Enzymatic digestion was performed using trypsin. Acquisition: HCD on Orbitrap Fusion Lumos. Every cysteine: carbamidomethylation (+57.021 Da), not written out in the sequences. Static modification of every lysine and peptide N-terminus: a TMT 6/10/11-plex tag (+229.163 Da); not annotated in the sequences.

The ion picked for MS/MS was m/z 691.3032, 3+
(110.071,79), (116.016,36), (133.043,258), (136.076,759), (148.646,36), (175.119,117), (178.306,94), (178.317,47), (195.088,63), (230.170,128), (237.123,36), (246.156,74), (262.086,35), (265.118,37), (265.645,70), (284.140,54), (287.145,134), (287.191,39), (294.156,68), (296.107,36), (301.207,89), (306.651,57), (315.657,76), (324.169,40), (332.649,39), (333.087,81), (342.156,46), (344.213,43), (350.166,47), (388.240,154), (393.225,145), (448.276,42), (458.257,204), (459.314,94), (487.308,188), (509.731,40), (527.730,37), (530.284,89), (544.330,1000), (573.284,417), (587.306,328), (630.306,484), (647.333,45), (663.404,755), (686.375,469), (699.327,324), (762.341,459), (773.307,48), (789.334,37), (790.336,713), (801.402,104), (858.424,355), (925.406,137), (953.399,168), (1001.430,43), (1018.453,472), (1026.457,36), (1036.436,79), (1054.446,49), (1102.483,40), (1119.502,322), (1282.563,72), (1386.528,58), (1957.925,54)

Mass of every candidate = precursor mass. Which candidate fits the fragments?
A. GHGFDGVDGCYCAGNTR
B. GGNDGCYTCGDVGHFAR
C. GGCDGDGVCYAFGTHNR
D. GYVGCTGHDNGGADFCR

B

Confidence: secure
Ion assignments:
y1 175.119
y2 246.156
y3 393.225
y4 530.284
y4^2 265.645
y5 587.306
y5^2 294.156
y6 686.375
y7 801.402
y8 858.424
y9 1018.453
y9^2 509.731
y10 1119.502
y11 1282.563
b1 287.191
b2 344.213
b3 458.257
b4 573.284
b5 630.306
b6 790.336
b7 953.399
b8 1054.446
b11 1386.528
y9-NH3 1001.430
y10-NH3 1102.483
b6-NH3 773.307
b8-H2O 1036.436
a6 762.341
a7 925.406
a8 1026.457
int. GH 195.088
int. YT-CO 237.123
int. TC 262.086
int. YT 265.118
int. DGC 333.087
int. GHF 342.156
immonium H 110.071
immonium C(cam) 133.043
immonium Y 136.076
whole tag 230.170